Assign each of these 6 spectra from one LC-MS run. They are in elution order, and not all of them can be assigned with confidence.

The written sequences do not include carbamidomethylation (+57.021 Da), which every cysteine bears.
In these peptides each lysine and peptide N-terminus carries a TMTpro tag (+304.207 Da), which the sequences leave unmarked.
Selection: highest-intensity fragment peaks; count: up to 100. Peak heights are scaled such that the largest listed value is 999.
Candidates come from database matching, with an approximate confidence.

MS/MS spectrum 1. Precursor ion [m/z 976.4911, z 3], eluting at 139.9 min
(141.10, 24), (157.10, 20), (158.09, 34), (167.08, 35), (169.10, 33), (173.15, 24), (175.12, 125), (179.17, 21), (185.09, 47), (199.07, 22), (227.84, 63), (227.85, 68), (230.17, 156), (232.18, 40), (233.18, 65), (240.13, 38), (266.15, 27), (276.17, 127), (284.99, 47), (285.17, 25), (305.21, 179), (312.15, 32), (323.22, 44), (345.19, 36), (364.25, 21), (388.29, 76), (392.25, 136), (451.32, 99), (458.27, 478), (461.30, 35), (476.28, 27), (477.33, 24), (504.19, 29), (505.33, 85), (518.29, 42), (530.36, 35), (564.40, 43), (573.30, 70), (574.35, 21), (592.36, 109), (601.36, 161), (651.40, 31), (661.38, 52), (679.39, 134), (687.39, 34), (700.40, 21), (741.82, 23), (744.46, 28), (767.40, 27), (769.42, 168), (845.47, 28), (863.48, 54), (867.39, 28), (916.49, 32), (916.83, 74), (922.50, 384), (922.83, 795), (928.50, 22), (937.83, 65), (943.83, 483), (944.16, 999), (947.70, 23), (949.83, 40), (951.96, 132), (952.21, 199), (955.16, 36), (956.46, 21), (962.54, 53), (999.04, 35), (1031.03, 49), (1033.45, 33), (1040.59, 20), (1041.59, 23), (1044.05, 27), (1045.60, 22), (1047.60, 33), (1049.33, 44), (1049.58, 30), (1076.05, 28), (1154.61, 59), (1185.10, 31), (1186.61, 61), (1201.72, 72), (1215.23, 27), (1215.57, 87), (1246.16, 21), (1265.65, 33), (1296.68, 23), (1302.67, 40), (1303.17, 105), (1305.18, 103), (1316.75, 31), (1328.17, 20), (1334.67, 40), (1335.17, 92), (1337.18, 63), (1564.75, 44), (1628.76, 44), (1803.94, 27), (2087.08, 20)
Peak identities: 158.09 is y1-NH3, 175.12 is y1, 276.17 is y2, 305.21 is tag ion, 312.15 is int(PVD), 345.19 is y3-H3PO4, 364.25 is a1, 392.25 is b1, 458.27 is y4-H3PO4, 477.33 is a2, 505.33 is b2, 573.30 is y5-H3PO4, 574.35 is b3-H2O, 592.36 is b3, 601.36 is y8-H3PO4²⁺, 651.40 is a4, 661.38 is b4-H2O, 679.39 is b4, 744.46 is int(DKPV), 769.42 is y7-H3PO4, 845.47 is b6-H2O, 863.48 is b6, 867.39 is y7, 943.83 is precursor-H3PO4³⁺, 944.16 is precursor-H3PO4³⁺ iso1, 955.16 is precursor-CH4SO³⁺, 962.54 is b7, 1031.03 is b14²⁺, 1049.58 is b8, 1076.05 is y17-H3PO4²⁺, 1186.61 is b17²⁺, 1201.72 is y8-H3PO4, 1265.65 is b10, 1316.75 is y9-H3PO4, 1564.75 is b13-CH4SO, 1628.76 is b13
Candidates: {"SISSPSVSSETM(ox)DKPVDLS(ph)TR": "probable, 95%"}
Molecular formula: C107[13C]14H206N27[15N]4O47PS; Precursor mass error: +0.8 ppm; Explained intensity: 50%; Residues whose order the peaks leave open: P5-S6, S9-E10, T11-D13, P15-D17, L18-S19

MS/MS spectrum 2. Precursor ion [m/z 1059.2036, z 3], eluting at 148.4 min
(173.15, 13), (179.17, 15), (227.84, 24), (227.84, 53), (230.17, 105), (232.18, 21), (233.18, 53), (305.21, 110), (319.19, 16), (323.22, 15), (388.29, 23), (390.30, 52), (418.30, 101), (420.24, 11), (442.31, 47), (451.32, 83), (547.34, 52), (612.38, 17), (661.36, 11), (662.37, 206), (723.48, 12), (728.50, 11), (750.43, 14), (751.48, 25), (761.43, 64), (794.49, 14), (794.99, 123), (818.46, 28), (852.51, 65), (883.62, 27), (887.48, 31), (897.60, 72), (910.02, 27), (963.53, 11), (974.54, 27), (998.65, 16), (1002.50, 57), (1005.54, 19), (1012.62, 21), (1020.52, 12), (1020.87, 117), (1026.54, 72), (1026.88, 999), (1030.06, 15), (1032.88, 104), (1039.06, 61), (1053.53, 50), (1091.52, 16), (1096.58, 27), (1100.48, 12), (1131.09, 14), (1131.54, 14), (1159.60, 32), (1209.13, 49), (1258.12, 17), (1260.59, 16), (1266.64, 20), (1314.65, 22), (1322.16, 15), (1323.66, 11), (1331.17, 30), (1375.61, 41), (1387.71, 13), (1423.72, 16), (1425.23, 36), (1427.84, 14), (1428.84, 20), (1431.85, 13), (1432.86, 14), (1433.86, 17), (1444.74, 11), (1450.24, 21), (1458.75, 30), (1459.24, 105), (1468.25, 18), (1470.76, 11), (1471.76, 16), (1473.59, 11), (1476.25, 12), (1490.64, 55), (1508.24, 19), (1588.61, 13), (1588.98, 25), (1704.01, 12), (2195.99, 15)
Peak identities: 305.21 is tag ion, 420.24 is b1, 442.31 is y2²⁺, 451.32 is y1, 612.38 is y5²⁺, 883.62 is y2, 963.53 is b6, 1026.54 is precursor-H3PO4³⁺, 1053.53 is precursor-NH3³⁺
Candidates: {"DLTSLETTSEM(ox)EAGS(ph)PENKK": "possible, 60%", "DLTSLETTS(ph)EM(ox)EAGSPENKK": "unlikely, 10%", "DLTSLET(ph)TSEM(ox)EAGSPENKK": "unlikely, 10%", "DLTSLETT(ph)SEM(ox)EAGSPENKK": "unlikely, 10%"}

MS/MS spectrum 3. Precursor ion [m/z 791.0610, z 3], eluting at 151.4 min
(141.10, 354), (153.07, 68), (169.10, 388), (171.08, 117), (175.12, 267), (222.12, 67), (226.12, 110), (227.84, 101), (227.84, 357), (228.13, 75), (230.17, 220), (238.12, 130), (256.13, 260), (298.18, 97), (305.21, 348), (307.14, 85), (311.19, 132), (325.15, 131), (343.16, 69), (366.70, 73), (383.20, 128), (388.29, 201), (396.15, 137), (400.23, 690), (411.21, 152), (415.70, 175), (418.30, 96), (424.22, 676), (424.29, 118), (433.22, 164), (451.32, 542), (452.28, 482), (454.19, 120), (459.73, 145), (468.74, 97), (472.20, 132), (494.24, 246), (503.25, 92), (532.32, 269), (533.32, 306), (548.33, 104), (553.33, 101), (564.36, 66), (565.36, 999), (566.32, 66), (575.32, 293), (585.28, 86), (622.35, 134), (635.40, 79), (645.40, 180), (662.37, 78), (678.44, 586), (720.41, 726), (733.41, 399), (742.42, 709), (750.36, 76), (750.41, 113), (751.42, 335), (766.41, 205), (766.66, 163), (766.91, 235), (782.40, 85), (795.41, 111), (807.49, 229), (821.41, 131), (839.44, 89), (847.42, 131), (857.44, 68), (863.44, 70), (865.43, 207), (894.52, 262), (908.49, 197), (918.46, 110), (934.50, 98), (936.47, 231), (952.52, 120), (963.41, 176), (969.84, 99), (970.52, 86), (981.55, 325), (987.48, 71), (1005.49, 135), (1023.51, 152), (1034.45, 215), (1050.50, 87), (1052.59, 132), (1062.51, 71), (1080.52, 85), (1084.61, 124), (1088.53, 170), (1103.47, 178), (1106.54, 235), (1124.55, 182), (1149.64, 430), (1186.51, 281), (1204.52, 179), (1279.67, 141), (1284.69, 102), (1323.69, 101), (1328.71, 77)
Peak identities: 238.12 is int(PAS-H2O), 256.13 is int(PAS), 305.21 is tag ion, 343.16 is int(PASS), 424.29 is a1, 451.32 is y1, 452.28 is b1, 472.20 is int(PASSE), 548.33 is y2-NH3, 553.33 is b2, 565.36 is y2, 566.32 is y8-H2O²⁺, 575.32 is y8²⁺, 585.28 is int(PASSEL), 622.35 is b3-H3PO4, 678.44 is y3, 750.41 is b4-H3PO4, 807.49 is y4, 865.43 is b5-H3PO4, 894.52 is y5, 936.47 is b6-H3PO4, 963.41 is b5, 981.55 is y6, 1023.51 is b7-H3PO4, 1034.45 is b6, 1052.59 is y7, 1103.47 is b7-H2O, 1124.55 is b8-H3PO4, 1149.64 is y8, 1204.52 is b8-H2O
Candidates: {"FTS(ph)QDASTPASSELNK": "confident, 98%"}
Molecular formula: C86[13C]14H162N21[15N]4O38P; Precursor mass error: +0.4 ppm; Explained intensity: 37%; Residues whose order the peaks leave open: S3-D5, S7-T8

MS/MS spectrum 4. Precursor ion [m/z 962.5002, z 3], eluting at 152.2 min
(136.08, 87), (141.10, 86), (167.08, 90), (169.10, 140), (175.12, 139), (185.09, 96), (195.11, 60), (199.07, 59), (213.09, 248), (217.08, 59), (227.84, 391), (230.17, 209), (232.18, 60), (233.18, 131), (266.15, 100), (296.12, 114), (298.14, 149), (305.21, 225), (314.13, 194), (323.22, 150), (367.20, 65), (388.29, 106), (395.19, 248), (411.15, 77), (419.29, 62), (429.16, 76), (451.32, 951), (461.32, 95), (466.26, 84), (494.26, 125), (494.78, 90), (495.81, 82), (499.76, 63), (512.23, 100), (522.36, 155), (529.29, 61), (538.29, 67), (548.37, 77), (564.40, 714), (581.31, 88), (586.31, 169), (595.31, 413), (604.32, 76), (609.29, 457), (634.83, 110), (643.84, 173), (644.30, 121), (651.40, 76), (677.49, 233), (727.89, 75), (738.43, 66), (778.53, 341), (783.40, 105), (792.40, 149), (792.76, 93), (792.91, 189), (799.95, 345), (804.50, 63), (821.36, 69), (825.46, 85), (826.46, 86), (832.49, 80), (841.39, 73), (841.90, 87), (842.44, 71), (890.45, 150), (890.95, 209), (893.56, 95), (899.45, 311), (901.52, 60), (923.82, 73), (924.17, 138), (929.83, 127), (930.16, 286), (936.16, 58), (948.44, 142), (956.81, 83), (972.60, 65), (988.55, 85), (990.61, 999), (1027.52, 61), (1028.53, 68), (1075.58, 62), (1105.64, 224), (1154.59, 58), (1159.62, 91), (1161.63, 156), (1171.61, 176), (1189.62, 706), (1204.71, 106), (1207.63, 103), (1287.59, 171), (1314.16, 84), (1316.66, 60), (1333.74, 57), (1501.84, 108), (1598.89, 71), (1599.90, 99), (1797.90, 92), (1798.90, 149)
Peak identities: 141.10 is int(PA-CO), 169.10 is int(PA), 185.09 is int(DP-CO), 195.11 is int(PP), 199.07 is int(DT-H2O), 213.09 is int(DP), 217.08 is int(DT), 266.15 is int(PPA), 296.12 is int(PDT-H2O), 298.14 is int(PAE), 305.21 is tag ion, 314.13 is int(PDT), 395.19 is int(PPAE), 429.16 is int(DPDT), 451.32 is y1, 461.32 is b1, 494.26 is int(PPAEV), 494.78 is b7-H3PO4²⁺, 495.81 is y6²⁺, 512.23 is int(PAEVD), 538.29 is b8-H3PO4²⁺, 564.40 is y2, 595.31 is b9-H3PO4²⁺, 609.29 is int(PPAEVD), 643.84 is b10-H3PO4²⁺, 644.30 is b9²⁺, 677.49 is y3, 727.89 is b12-H3PO4²⁺, 778.53 is y4, 792.40 is b13-H3PO4²⁺, 792.91 is b13-H3PO4²⁺ iso1, 799.95 is y12²⁺, 804.50 is a5, 832.49 is b5, 841.39 is b13²⁺, 841.90 is b13²⁺ iso1, 893.56 is y5, 899.45 is b15-H3PO4²⁺, 901.52 is b6-H2O, 948.44 is b15²⁺, 972.60 is y6-H2O, 988.55 is b7-H3PO4, 990.61 is y6, 1075.58 is b8-H3PO4, 1105.64 is y7, 1189.62 is b9-H3PO4, 1204.71 is y8, 1287.59 is b9, 1333.74 is y9, 1501.84 is y11, 1598.89 is y12, 1599.90 is y12 iso1, 1797.90 is b15-H3PO4, 1798.90 is b15-H3PO4 iso1
Candidates: {"RVNSASS(ph)SNPPAEVDPDTILK": "possible, 55%", "RVNSAS(ph)SSNPPAEVDPDTILK": "possible, 40%"}

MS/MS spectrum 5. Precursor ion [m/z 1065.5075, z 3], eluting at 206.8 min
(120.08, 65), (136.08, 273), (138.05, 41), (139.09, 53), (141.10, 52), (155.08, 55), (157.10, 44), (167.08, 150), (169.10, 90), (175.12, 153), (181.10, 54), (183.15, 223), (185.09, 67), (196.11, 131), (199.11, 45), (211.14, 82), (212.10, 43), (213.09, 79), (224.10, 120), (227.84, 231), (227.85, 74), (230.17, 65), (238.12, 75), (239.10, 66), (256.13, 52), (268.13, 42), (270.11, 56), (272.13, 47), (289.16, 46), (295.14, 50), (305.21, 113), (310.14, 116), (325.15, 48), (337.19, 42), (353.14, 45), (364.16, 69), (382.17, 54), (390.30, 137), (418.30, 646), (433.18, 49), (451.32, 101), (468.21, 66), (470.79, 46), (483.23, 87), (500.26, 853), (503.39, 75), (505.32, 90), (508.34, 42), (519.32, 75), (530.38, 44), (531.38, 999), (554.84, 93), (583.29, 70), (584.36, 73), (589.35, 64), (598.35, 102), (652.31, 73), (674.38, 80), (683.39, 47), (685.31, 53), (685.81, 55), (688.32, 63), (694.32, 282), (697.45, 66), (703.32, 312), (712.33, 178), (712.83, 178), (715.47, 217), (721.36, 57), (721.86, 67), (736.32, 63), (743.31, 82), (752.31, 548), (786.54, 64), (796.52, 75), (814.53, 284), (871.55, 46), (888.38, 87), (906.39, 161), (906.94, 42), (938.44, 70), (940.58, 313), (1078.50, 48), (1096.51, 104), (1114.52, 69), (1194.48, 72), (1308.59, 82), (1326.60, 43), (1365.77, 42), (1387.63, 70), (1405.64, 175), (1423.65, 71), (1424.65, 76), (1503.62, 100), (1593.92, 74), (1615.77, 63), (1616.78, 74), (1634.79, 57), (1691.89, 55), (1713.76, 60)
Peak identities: 141.10 is int(PA-CO), 155.08 is int(GP), 157.10 is int(VG), 167.08 is int(PS-H2O), 169.10 is int(PA), 175.12 is y1, 181.10 is int(TP-H2O), 183.15 is int(IP-CO), 185.09 is int(PS), 199.11 is int(TP), 211.14 is int(IP), 212.10 is int(PN), 213.09 is int(PD), 238.12 is int(PAS-H2O), 256.13 is int(PAS), 270.11 is int(PDG), 272.13 is y2-NH3, 289.16 is y2, 305.21 is tag ion, 310.14 is int(PPD), 390.30 is a1, 418.30 is b1, 468.21 is int(PPDGT), 483.23 is y4-NH3, 500.26 is y4, 503.39 is a2, 531.38 is b2, 583.29 is y5-H3PO4, 697.45 is b4-H2O, 703.32 is y14-H3PO4²⁺, 715.47 is b4, 743.31 is y14-H2O²⁺, 752.31 is y14²⁺, 786.54 is a5, 796.52 is b5-H2O, 814.53 is b5, 871.55 is b6, 938.44 is y9-H3PO4, 940.58 is b7-H3PO4, 1096.51 is y11-H3PO4, 1194.48 is y11, 1308.59 is y13-H3PO4, 1405.64 is y14-H3PO4, 1503.62 is y14, 1593.92 is b14-H3PO4, 1615.77 is y16-H3PO4, 1616.78 is y16-H3PO4 iso1, 1691.89 is b14, 1713.76 is y16
Candidates: {"LIPSVGS(ph)PASSTPLPPDGTGPNST(ph)PNNR": "probable, 95%"}
Molecular formula: C124[13C]7H215N35[15N]2O51P2; Precursor mass error: -0.4 ppm; Explained intensity: 64%; Residues whose order the peaks leave open: P3-S4, S7-T12, P13-L14, P15-D17, G18-T24, P25-N26

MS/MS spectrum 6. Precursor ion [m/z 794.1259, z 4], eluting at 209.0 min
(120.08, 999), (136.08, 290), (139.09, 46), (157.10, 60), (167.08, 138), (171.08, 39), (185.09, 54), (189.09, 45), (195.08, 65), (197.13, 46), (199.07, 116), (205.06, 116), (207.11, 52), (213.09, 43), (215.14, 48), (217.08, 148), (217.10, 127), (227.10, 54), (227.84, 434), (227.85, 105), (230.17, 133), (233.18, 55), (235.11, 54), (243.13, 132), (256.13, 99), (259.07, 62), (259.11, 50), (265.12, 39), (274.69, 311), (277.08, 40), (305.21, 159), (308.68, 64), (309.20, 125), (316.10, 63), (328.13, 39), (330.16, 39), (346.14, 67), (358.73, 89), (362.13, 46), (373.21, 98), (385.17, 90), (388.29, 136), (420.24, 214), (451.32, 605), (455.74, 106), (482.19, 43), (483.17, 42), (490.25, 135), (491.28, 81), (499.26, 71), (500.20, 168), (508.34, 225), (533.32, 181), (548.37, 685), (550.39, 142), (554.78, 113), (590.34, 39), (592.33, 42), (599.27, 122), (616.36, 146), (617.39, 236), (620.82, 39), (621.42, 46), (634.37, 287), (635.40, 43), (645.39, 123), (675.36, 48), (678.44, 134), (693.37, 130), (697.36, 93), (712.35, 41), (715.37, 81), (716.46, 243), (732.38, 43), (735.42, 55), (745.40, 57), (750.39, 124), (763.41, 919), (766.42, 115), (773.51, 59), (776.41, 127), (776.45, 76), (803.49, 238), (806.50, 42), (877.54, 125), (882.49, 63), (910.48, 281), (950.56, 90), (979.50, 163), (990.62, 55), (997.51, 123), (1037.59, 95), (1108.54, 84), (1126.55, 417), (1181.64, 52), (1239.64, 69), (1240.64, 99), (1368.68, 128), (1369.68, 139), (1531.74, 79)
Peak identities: 120.08 is imm F, 136.08 is imm Y, 189.09 is int(SE-CO), 197.13 is int(LT-H2O), 199.07 is int(SE-H2O), 205.06 is int(M(ox)G), 207.11 is int(FS-CO), 215.14 is int(LT), 217.08 is int(SE), 217.10 is int(FS-H2O), 235.11 is int(FS), 243.13 is int(EL), 259.07 is int(EM(ox)-H2O), 274.69 is y2²⁺, 277.08 is int(EM(ox)), 305.21 is tag ion, 309.20 is y3-H3PO4²⁺, 330.16 is int(SEL), 358.73 is y4-H3PO4²⁺, 420.24 is b1, 451.32 is y1, 533.32 is b2, 548.37 is y2, 616.36 is b3-H2O, 617.39 is y3-H3PO4, 634.37 is b3, 697.36 is y3-H2O, 715.37 is y3, 716.46 is y4-H3PO4, 735.42 is a4, 745.40 is b4-H2O, 763.41 is b4, 803.49 is y5-H3PO4, 882.49 is a5, 910.48 is b5, 950.56 is y6-H3PO4, 979.50 is b6-H2O, 997.51 is b6, 1037.59 is y7-H3PO4, 1108.54 is b7-H2O, 1126.55 is b7, 1181.64 is y9-H3PO4, 1239.64 is b8, 1240.64 is b8 iso1, 1368.68 is b9, 1369.68 is b9 iso1, 1531.74 is b10
Candidates: {"DLTEFSELEYSEM(ox)GSSFSVS(ph)PK": "confident, 99%"}
Molecular formula: C124[13C]14H212N25[15N]4O51PS; Precursor mass error: +1.5 ppm; Explained intensity: 65%; Residues whose order the peaks leave open: S11-V19

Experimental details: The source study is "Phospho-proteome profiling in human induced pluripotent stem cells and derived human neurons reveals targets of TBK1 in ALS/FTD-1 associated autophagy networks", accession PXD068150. The sample was prepared from Homo sapiens. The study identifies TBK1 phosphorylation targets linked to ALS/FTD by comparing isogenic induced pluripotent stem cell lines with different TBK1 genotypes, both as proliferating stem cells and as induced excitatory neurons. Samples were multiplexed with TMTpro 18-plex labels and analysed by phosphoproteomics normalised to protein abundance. Recorded for this sample: method: TMTpro 18-plex, Orbitrap HCD MS2. Digested with trypsin. Fragmentation technique: HCD.